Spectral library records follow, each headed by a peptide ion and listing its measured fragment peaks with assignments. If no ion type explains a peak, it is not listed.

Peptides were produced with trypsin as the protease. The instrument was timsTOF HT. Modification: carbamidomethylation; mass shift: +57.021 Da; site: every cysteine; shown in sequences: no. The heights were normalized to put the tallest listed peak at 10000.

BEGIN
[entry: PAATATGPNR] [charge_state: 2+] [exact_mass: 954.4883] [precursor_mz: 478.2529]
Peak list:
{323.1720, 476}(b4-H2O) {341.1819, 732}(b4) {369.1839, 169}(y3-NH3) {386.2145, 557}(y3) {394.2043, 443}(y8²⁺)
{426.2093, 262}(y4-NH3) {443.2349, 1415}(y4) {495.2608, 162}(b6-H2O) {513.2689, 220}(b6) {526.2705, 105}(y5-H2O)
{527.2640, 114}(y5-NH3) {544.2828, 2981}(y5) {552.2786, 101}(b7-H2O) {615.3251, 3259}(y6) {698.3535, 200}(y7-H2O)
{699.3477, 117}(y7-NH3) {716.3691, 3135}(y7) {769.3984, 702}(y8-H2O) {787.4059, 9043}(y8) {840.4319, 893}(y9-H2O)
{858.4443, 6597}(y9) {955.4973, 10000}(prec)
END
Conf.: very high, 99%

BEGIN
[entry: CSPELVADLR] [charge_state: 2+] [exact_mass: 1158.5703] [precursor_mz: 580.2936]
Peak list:
{220.0755, 284}(a2) {248.0741, 265}(b2) {288.2035, 1814}(y2) {340.1902, 360}(internal PEL) {439.2539, 410}(internal PELV)
{447.7579, 554}(y8-H2O²⁺) {474.2625, 1288}(y4) {569.2335, 245}(b5-H2O) {571.2922, 368}(prec-H2O²⁺) {573.3369, 3130}(y5)
{587.2477, 414}(b5) {625.3163, 765}(internal PELVAD) {686.3212, 206}(b6) {686.4191, 2659}(y6) {797.4416, 265}(y7-H2O)
{815.4623, 1016}(y7) {894.4943, 465}(y8-H2O) {912.5157, 10000}(y8) {999.5583, 179}(y9) {1159.5765, 789}(prec)
END
Conf.: very high, 99%

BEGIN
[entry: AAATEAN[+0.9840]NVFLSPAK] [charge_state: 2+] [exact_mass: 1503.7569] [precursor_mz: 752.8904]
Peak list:
{284.1234, 835}(internal ATE-H2O) {302.1354, 1224}(internal ATE) {315.1665, 1465}(b4) {315.2037, 3105}(y3) {373.1713, 1407}(internal AATE)
{402.2364, 4514}(y4) {426.1993, 3809}(b5-H2O) {444.2091, 3242}(b5) {487.2539, 573}(y9-NH3²⁺) {497.2377, 2081}(b6-H2O)
{515.2467, 1406}(b6) {515.3177, 996}(y5) {531.2878, 595}(y10²⁺) {612.2601, 406}(b7-H2O) {630.2713, 406}(b7)
{646.3331, 2449}(y12²⁺) {662.3899, 2776}(y6) {708.3660, 388}(y14-H2O²⁺) {744.3148, 792}(b8) {744.3700, 322}(prec-NH3²⁺)
{761.4572, 2477}(y7) {843.3886, 1033}(b9) {875.4965, 834}(y8) {990.4446, 534}(b10) {990.5286, 8647}(y9)
{1061.5634, 10000}(y10) {1085.5262, 458}(b11-H2O) {1103.5405, 634}(b11) {1172.6038, 584}(y11-H2O) {1190.6055, 3975}(y11)
{1273.6482, 1794}(y12-H2O) {1291.6492, 1016}(y12) {1344.6862, 2214}(y13-H2O) {1362.6813, 305}(y13) {1415.7107, 527}(y14-H2O)
{1433.7281, 766}(y14) {1504.7751, 5415}(prec)
END
Conf.: very high, 99%

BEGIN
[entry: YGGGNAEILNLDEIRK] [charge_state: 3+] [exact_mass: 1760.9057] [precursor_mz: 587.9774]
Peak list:
{335.1365, 319}(b4) {416.2951, 316}(y3) {432.1468, 529}(b5-NH3) {503.1865, 372}(b6-NH3) {545.3436, 1318}(y4)
{621.8605, 1111}(y10²⁺) {632.2297, 591}(b7-NH3) {649.2604, 363}(b7) {657.3715, 473}(y11²⁺) {660.3625, 984}(y5)
{745.3206, 378}(b8-NH3) {762.3399, 931}(b8) {771.4194, 2169}(y14²⁺) {773.4536, 1454}(y6) {869.4752, 334}(y7-H2O)
{870.4672, 638}(y7-NH3) {887.4918, 1489}(y7) {1000.5724, 2244}(y8) {1113.6637, 349}(y9) {1313.7539, 925}(y11)
{1427.7808, 568}(y12) {1484.8157, 1179}(y13) {1581.8219, 1245}(y15-NH3) {1598.8517, 10000}(y15) {1761.9207, 5654}(prec)
END
Conf.: very high, 99%